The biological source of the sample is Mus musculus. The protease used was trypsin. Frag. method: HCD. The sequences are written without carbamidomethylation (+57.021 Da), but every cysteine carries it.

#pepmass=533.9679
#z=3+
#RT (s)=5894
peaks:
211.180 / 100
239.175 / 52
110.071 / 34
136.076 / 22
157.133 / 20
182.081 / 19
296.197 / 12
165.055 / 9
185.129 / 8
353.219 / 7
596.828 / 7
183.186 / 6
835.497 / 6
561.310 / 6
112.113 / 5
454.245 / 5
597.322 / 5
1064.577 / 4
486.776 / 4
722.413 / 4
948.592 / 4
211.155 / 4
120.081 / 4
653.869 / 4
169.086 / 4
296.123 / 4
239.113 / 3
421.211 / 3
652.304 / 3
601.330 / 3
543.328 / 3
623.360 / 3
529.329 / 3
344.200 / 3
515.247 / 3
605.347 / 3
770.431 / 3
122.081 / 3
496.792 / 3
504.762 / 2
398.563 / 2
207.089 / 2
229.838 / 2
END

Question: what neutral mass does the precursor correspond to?
From (m/z − 1.00728) × 3 we get 1598.882 Da.

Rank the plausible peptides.
LALTHSLVLHYGLY
Match probability: 99%

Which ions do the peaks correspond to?
imm H	110.071
imm Y	136.076
a2	157.133
y1	182.081
b2	185.129
b8	835.497
y9	1064.577
b9	948.592
y5	652.304
y10^2	601.330
b10^2	543.328
b6	623.360
y4	515.247
b6-H2O	605.347